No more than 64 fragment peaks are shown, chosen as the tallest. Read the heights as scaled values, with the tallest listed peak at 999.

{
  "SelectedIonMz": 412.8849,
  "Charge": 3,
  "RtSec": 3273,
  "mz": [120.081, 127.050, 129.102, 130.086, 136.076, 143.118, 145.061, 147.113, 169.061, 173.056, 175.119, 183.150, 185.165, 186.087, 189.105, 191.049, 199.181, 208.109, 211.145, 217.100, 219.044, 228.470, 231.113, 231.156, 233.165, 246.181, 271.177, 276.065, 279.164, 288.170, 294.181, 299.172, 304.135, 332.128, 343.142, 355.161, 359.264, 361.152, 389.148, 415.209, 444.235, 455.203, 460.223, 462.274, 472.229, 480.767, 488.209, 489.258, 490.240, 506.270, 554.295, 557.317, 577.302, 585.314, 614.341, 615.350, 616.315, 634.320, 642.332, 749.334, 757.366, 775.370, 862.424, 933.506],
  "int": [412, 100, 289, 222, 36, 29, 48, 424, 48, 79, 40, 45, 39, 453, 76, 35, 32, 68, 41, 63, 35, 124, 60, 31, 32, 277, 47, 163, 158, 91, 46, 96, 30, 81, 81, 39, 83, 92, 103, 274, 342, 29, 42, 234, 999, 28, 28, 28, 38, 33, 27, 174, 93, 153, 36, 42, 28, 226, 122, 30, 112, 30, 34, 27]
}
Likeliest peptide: EFRGLGDCLVK
Confidence: confident, 99%
Not ruled out: n/a
Modifications: none; Molecular formula: C54H89N15O16S; Monoisotopic mass: 1235.6332 Da; Precursor mass error: -0.3 ppm; Intensity explained: 65%; Cleavages seen: 9 of 10; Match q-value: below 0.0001
Assigned peaks:
147.113: y1
246.181: y2
359.264: y3
462.274: y4
577.302: y5
634.320: y6
480.767: y9^2+
554.295: y10^2+
490.240: b4
775.370: b7
129.102: y1-H2O
130.086: y1-NH3
616.315: y6-H2O
415.209: b3-H2O
208.109: b3-H2O^2+
472.229: b4-H2O
585.314: b5-H2O
642.332: b6-H2O
757.366: b7-H2O
145.061: int. GD-CO
173.056: int. GD
189.105: int. CL-CO
191.049: int. DC-CO
217.100: int. CL
219.044: int. DC
276.065: int. GDC
332.128: int. DCL
389.148: int. LGDC
120.081: immonium F

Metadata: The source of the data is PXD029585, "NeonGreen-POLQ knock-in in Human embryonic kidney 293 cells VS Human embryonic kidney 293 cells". The sample originates from Homo sapiens. Experimental condition: strain: HEK-293T; material: nuclear extract; extract: mNeonGreen-Trap immunoprecipitation. The digesting enzyme was trypsin. Recorded with HCD fragmentation (instrument: Orbitrap Exploris 480).